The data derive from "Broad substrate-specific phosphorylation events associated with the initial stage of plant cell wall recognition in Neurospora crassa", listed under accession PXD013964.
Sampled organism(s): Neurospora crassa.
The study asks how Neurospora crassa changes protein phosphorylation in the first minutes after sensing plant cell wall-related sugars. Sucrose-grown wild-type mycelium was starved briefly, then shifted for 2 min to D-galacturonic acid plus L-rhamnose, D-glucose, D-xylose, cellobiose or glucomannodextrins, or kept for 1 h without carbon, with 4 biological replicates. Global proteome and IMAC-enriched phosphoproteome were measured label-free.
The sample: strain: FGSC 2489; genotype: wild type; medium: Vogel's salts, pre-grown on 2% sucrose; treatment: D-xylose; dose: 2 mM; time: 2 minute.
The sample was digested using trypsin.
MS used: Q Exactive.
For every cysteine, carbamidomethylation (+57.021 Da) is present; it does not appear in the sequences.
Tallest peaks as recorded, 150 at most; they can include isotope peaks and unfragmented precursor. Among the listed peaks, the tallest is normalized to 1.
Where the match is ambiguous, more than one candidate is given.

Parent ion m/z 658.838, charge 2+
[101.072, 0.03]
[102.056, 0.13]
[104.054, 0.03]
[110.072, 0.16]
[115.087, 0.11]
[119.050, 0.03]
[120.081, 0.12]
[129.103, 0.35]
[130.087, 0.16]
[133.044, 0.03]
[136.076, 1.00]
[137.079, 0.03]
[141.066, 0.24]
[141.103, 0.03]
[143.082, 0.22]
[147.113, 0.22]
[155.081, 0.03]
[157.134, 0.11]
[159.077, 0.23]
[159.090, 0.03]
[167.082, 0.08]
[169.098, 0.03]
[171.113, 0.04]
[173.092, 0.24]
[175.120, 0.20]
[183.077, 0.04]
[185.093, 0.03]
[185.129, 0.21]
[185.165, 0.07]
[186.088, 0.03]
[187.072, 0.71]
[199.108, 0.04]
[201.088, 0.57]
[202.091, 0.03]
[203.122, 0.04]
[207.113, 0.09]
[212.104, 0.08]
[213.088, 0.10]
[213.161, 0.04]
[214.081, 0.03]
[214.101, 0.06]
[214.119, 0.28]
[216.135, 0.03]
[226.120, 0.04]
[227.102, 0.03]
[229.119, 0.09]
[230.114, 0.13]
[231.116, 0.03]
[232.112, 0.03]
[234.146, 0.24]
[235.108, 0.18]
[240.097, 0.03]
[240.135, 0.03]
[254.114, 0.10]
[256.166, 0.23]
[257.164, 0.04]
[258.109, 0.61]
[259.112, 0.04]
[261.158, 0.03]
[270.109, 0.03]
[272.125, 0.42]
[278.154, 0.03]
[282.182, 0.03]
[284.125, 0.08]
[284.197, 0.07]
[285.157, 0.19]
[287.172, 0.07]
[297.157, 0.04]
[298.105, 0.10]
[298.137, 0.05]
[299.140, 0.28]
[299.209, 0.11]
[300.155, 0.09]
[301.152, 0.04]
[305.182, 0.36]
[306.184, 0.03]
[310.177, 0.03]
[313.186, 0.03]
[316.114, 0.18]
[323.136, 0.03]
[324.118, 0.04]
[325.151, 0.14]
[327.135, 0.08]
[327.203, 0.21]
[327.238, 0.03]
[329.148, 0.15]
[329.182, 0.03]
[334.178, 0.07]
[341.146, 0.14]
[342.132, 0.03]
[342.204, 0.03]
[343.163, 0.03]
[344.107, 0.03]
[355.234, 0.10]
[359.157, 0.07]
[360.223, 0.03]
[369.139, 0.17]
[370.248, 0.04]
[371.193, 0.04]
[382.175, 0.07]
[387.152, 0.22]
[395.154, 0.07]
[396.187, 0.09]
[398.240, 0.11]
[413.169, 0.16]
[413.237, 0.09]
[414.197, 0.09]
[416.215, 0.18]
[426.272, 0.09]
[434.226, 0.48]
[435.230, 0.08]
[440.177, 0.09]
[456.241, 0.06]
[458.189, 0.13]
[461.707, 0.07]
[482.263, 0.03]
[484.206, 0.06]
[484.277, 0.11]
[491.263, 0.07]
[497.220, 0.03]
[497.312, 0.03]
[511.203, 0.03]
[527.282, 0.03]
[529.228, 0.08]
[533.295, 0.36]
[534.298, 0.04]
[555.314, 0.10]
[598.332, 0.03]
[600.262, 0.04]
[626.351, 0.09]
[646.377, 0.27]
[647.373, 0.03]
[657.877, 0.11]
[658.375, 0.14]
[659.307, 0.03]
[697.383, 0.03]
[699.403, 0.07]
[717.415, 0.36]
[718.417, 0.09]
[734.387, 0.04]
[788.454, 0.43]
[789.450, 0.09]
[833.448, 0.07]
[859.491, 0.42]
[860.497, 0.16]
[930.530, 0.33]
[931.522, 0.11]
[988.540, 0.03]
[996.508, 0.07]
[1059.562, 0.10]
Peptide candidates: {"ADAEAAAALVEASK": 0.99}
Mods: none
Calculated mass: 1315.6620 Da
Matched intensity: 53%
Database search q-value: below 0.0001
Protein match: HTH APSES-type domain-containing protein (NCU06560, Q7S9H5)
Protein's organism: Neurospora crassa
Fragment matches:
| m/z | ion |
|---|---|
| 187.072 | b2 |
| 258.109 | b3 |
| 434.226 | y4 |
| 788.454 | y8 |
| 272.125 | internal AEA |
| 859.491 | y9 |
| 533.295 | y5 |
| 305.182 | y3 |
| 717.415 | y7 |
| 129.103 | y1-H2O |
| 930.530 | y10 |
| 214.119 | internal AAA |
| 646.377 | y6 |
| 234.146 | y2 |
| 256.166 | internal AAL |
| 159.077 | a2 |
| 387.152 | b4 |
| 147.113 | y1 |
| 327.203 | internal AAAL |
| 285.157 | internal AAAA |
| 416.215 | y4-H2O |
| 316.114 | internal DAE |
| 369.139 | b4-H2O |
| 130.087 | y1-NH3 |
| 860.497 | y9 M+1 |
| 230.114 | a3 |
| 458.189 | b5 |
| 102.056 | immonium E |
| 254.114 | internal AEA-H2O |
| 298.105 | internal DAE-H2O |
| 1059.562 | y11 |
| 355.234 | internal AALV |
| 440.177 | b5-H2O |
| 718.417 | y7 M+1 |
| 300.155 | internal VEA |
| 435.230 | y4 M+1 |
| 529.228 | b6 |
| 699.403 | y7-H2O |
| 287.172 | y3-H2O |
| 284.197 | internal ALV |
| 359.157 | a4 |
| 259.112 | b3 M+1 |
| 600.262 | b7 |
| 534.298 | y5 M+1 |
| 343.163 | internal AEAA |
| 231.116 | a3 M+1 |
| 216.135 | y2-H2O |
| 240.097 | b3-H2O |
| 342.204 | internal LVE |
| 306.184 | y3 M+1 |